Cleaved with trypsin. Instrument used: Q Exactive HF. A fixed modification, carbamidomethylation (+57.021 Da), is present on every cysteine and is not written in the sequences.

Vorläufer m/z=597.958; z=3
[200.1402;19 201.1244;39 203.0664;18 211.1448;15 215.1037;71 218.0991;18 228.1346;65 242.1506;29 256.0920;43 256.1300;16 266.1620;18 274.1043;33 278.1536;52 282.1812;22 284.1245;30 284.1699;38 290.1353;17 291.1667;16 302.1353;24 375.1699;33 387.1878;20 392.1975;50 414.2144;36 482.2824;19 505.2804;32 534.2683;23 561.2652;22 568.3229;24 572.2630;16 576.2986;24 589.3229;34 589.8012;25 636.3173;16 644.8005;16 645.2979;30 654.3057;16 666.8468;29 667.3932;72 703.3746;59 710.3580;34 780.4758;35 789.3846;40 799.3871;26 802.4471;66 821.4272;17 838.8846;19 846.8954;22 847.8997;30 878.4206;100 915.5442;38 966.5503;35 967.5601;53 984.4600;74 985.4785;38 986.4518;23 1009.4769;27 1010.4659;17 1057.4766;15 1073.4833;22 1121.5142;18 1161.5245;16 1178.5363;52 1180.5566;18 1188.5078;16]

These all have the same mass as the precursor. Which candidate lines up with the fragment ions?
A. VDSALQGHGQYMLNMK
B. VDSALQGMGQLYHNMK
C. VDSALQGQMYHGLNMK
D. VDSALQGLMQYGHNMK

The answer is VDSALQGHGQYMLNMK, option A. Matched ions (b and y): 14 for A, 10 for B, 12 for C and 11 for D.

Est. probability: 99%
Ions assigned: b2 215.1037, int(DSA-H2O) 256.0920, int(DSA) 274.1043, y2 278.1536, b3-H2O 284.1245, b3 302.1353, y3-NH3 375.1699, int(DSAL) 387.1878, y3 392.1975, y4 505.2804, y9^2 561.2652, y5 636.3173, y11-NH3^2 645.2979, b7-NH3 654.3057, y12^2 710.3580, y14^2 789.3846, y6 799.3871, y15^2 846.8954, y8 984.4600, y9 1121.5142, y10-NH3 1161.5245, y10 1178.5363